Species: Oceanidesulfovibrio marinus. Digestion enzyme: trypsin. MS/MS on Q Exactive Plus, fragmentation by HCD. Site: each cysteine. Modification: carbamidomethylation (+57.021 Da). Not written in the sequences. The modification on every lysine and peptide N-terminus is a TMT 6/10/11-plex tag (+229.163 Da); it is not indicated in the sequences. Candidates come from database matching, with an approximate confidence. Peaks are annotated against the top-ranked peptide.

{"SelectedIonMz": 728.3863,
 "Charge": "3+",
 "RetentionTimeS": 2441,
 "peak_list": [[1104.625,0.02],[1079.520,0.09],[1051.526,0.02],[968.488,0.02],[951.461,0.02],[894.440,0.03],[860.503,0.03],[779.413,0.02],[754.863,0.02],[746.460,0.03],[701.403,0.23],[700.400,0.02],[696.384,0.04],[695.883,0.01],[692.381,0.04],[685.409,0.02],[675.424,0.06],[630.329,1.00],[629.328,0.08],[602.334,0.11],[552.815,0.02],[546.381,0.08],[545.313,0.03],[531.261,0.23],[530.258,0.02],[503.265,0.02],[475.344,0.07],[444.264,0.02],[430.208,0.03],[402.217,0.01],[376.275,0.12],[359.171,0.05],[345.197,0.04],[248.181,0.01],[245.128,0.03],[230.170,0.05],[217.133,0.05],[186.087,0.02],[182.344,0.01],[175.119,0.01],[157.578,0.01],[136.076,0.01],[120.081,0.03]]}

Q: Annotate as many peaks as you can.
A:
- y1, 376.275
- b8, 1079.520
- y3, 546.381
- y2, 475.344
- y4, 675.424
- cleaved tag, 230.170
- int PFN, 359.171
- b4, 692.381
- b1, 345.197
- b3, 545.313
- imm F, 120.081
- y5, 746.460
- b6, 894.440
- int GQPF, 430.208
- y6, 860.503
- y8, 1104.625
- y8++, 552.815
- b5, 779.413
- a8, 1051.526
- b2, 444.264
- b7, 951.461

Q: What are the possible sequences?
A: DVTFSDGQPFNAEAVK
Certainty: 0.99

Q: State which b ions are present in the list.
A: b1, b2, b3, b4, b5, b6, b7 and b8.

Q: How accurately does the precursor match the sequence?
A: Calculated m/z 728.3843 implies an error of +2.7 ppm.